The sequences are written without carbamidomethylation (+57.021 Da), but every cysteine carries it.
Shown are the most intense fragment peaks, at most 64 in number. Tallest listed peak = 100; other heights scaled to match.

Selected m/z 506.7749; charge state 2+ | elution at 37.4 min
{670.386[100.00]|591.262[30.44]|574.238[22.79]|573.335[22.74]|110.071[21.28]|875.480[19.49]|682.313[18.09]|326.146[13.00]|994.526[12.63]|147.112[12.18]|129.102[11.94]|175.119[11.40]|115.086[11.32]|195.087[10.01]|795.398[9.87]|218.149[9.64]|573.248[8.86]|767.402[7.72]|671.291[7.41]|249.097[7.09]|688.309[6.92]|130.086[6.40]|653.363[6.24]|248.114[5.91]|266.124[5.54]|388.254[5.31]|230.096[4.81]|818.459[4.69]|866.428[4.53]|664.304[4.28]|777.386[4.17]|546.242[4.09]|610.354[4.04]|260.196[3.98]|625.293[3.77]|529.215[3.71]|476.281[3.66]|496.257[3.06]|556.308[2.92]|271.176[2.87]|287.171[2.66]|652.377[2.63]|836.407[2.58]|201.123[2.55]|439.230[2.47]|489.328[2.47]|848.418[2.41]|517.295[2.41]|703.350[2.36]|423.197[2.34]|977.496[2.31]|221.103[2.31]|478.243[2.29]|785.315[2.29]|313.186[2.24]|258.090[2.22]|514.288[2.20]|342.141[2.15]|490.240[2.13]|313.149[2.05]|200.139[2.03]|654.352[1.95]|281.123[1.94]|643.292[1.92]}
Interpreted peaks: 147.112 [y1] | 218.149 [y2] | 388.254 [y4] | 517.295 [y5] | 818.459 [y8] | 875.480 [y9] | 195.087 [b2] | 625.293 [b6] | 313.149 [b6(2+)] | 682.313 [b7] | 795.398 [b8] | 866.428 [b9] | 129.102 [y1-H2O] | 130.086 [y1-NH3] | 200.139 [y2-H2O] | 201.123 [y2-NH3] | 478.243 [b5-H2O] | 664.304 [b7-H2O] | 777.386 [b8-H2O] | 848.418 [b9-H2O] | 767.402 [a8] | 110.071 [immonium H]
Peptide candidates:
* HGTSLEGLAK [almost certain]
Mods: none
Mass error: +0.3 ppm
Cleavages seen: 7 of 9

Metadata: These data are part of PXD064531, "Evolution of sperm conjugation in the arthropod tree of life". The enzyme used for digestion was trypsin. Data were collected on Orbitrap Fusion Lumos.